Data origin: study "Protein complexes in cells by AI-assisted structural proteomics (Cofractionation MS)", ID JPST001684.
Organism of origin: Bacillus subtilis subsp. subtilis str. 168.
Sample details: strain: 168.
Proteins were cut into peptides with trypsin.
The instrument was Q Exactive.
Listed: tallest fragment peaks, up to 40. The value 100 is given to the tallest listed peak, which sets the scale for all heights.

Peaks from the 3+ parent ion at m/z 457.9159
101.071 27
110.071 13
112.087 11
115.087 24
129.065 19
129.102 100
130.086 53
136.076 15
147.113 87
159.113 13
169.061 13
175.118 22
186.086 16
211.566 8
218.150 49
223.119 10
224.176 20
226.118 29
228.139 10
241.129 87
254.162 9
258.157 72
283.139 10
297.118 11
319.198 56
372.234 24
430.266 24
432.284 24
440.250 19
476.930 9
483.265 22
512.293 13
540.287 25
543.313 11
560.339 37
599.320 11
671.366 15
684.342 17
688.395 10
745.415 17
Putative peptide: TRPQGSGQQLTAK
Assignment confidence: almost certain, 99%
Modifications: none | Bonds covered: 10 of 12 | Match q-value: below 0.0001 | From protein: Coproporphyrinogen III oxidase (cgoX, P32397) | Residues: 210-222 | Taxon: Bacillus subtilis | Measured neutral mass: 1370.726 Da | Order not fixed by the main ion series: T1-R2, P3-Q4
What each peak is: y1-H2O = 129.102; b2-NH3 = 241.129; y1 = 147.113; b2 = 258.157; y3 = 319.198; y1-NH3 = 130.086; y2 = 218.150; y5 = 560.339; int. PQ = 226.118; imm(Q) = 101.071; b5 = 540.287; y4 = 432.284; b4 = 483.265; b7 = 684.342; y7 = 745.415; int. QG = 186.086; y6-NH3 = 671.366; a5 = 512.293; imm(R-NH3) = 112.087; y5-NH3 = 543.313; y6 = 688.395; int. PQG = 283.139; int. RP = 254.162